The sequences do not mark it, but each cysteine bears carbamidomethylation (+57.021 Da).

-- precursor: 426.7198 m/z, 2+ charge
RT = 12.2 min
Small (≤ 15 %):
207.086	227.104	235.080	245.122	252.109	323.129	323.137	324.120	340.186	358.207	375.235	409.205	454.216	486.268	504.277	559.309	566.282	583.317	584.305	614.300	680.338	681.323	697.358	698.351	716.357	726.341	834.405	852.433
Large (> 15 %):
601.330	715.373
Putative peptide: HNPELSR (99%)
Mods: none | Precursor error: +0.1 ppm | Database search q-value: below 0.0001 | Protein match: Acetyltransferase (CCNA_00937, A0A0H3C869) | Protein positions: 7-13 | Observed mass: 851.425 Da | Residues whose order the peaks leave open: L5-R7
Labelled peaks: 375.24 y3; 504.28 y4; 601.33 y5; 715.37 y6; 252.11 b2; 245.12 y2-NH3; 358.21 y3-NH3; 486.27 y4-H2O; 583.32 y5-H2O; 584.31 y5-NH3; 697.36 y6-H2O; 698.35 y6-NH3; 235.08 b2-NH3; 852.43 p; 227.10 internal PE; 340.19 internal PEL

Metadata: Sample species: Caulobacter vibrioides NA1000. The sample: strain: NA1000; material: whole cells. The protein sample was treated with trypsin for digestion. Data were collected on timsTOF Pro.